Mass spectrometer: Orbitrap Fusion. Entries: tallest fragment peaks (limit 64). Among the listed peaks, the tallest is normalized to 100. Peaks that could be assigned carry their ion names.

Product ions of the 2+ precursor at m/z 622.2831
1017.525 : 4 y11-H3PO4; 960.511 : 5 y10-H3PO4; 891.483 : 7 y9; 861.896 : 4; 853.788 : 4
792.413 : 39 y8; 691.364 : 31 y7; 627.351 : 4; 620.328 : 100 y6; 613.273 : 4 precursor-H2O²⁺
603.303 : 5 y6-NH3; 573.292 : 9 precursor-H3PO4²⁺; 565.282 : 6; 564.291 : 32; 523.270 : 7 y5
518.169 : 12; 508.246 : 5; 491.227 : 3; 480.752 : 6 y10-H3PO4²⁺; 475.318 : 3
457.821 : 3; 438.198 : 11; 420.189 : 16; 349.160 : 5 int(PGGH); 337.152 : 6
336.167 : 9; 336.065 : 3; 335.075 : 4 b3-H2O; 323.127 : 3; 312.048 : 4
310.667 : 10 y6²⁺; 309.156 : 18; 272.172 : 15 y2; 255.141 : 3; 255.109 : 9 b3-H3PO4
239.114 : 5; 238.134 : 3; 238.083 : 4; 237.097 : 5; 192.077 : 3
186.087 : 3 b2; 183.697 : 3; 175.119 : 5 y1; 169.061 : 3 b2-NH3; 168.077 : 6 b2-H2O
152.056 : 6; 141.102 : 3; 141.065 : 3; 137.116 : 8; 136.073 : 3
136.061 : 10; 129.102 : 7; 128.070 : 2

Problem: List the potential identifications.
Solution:
  QGS(+79.97)VTAPGGHPR: 99%

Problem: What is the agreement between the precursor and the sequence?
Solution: Error +0.8 ppm vs. calculated m/z 622.2826.

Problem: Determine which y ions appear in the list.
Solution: y1, y2, y5, y6, y7, y8 and y9.

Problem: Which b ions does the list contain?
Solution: b2.